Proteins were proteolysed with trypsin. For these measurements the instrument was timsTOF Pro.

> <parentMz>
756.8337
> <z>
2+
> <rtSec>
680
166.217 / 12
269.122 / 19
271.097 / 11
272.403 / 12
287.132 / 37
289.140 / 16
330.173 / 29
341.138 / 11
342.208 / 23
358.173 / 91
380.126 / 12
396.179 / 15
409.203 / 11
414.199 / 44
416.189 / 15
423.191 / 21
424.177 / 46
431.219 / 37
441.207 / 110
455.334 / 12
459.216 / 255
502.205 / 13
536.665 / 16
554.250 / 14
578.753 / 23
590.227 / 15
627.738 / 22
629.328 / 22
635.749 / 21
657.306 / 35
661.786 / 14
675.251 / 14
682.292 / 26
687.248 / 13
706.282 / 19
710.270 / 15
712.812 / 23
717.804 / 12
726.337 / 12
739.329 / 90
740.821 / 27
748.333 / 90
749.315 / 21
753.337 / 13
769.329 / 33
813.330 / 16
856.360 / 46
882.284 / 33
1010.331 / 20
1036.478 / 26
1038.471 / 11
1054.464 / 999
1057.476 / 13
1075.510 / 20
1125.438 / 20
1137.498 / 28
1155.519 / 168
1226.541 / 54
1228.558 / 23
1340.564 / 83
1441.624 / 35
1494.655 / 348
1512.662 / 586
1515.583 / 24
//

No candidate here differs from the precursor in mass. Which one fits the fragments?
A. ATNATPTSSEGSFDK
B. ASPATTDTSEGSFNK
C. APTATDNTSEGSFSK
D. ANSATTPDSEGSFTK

The answer is ATNATPTSSEGSFDK, option A.

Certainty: 99%
What each peak is:
269.122: b3-H2O
287.132: b3
330.173: a4
341.138: b4-NH3
358.173: b4
409.203: y3
431.219: a5
441.207: b5-H2O
459.216: b5
657.306: b7
661.786: y13-H2O++
682.292: y6
712.812: y14-NH3++
726.337: b8-H2O
748.333: parent-NH3++
769.329: y7
856.360: y8
1054.464: y10
1137.498: y11-H2O
1155.519: y11
1226.541: y12
1340.564: y13
1441.624: y14
1512.662: parent